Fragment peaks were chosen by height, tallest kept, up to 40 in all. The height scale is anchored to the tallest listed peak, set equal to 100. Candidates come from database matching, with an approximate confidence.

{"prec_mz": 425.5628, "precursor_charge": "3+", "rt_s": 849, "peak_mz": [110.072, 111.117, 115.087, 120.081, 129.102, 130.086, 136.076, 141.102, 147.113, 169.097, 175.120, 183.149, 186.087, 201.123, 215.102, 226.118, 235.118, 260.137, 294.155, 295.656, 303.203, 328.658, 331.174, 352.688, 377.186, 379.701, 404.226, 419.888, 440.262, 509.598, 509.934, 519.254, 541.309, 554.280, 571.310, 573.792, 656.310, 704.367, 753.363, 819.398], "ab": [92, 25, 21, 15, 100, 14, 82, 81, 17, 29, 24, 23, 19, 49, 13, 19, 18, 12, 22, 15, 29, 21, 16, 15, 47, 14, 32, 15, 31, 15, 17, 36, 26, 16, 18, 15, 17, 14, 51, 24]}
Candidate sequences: {"KVDIDYTHK[Formyl]K": "90%"}
PTMs: formylation on K9; Calculated monoisotopic mass: 1273.6667 Da; Mass error: -0.1 ppm; Intensity explained: 44%; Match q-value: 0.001; Source protein: Elongation factor G (fusA, B8H414); Position in protein: 490-499; Taxon: Caulobacter vibrioides
Matched peaks: y1 at 147.113; y2 at 303.203; y3 at 440.262; y4 at 541.309; y5 at 704.367; y5++ at 352.688; y6 at 819.398; y9++ at 573.792; b5 at 571.310; y1-H2O at 129.102; y1-NH3 at 130.086; b5-NH3 at 554.280; precursor-NH3+++ at 419.888; H immonium at 110.072; Y immonium at 136.076

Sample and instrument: Organism(s): Caulobacter vibrioides NA1000. Cleavage enzyme: trypsin. Measured on Q Exactive (HCD).